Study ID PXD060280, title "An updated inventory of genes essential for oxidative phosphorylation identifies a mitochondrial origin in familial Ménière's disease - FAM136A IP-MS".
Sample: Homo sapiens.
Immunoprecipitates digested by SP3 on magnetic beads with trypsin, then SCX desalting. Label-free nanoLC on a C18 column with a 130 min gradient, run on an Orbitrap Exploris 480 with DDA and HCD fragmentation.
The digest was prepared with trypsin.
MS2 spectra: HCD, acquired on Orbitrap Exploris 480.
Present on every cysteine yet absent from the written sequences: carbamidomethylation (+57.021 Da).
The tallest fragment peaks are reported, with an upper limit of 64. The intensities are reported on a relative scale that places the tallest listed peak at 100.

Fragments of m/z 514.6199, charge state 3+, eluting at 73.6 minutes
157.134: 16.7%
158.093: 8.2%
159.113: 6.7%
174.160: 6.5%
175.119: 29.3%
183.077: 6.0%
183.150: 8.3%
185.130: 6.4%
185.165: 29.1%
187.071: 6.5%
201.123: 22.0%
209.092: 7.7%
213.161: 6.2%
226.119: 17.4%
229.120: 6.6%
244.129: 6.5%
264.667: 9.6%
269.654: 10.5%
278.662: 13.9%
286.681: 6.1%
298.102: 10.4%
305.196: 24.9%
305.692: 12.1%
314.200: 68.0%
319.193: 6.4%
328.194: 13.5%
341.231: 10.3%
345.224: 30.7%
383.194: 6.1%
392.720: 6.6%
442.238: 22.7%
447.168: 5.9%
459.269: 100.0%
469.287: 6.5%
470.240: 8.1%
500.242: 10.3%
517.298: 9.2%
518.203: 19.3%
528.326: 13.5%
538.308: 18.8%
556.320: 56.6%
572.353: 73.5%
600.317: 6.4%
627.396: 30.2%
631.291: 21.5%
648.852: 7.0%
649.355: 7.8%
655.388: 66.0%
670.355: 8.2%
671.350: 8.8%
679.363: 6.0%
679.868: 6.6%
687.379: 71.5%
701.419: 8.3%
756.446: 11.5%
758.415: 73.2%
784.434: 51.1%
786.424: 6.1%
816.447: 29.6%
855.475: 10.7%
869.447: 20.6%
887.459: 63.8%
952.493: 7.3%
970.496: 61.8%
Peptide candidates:
#1 ALRQSVEADINGLR (near certain)
Bond coverage: 11 of 13 | Neutral mass: 1540.838 Da | Peptide ends: one end was not made by the enzyme | Order not fixed by the main ion series: A1-L2, G12-L13
Peak identities:
y_1	175.12
y_3	345.22
y_4	459.27
y_5	572.35
y_5++	286.68
y_6	687.38
y_7	758.42
y_8	887.46
y_12++	679.36
b_2	185.13
b_3	341.23
b_4	469.29
b_5	556.32
b_5++	278.66
b_6	655.39
b_6++	328.19
b_7	784.43
b_7++	392.72
b_8	855.48
b_9	970.50
y_1-NH3	158.09
y_4-NH3	442.24
y_6-NH3	670.36
y_8-H2O	869.45
b_5-H2O	538.31
b_5-H2O++	269.65
b_6-H2O++	319.19
b_9-H2O	952.49
a_2	157.13
a_5	528.33
a_6	627.40
internal AD	187.07
internal VE-CO	201.12
internal VE	229.12
y_12++ M+1	679.87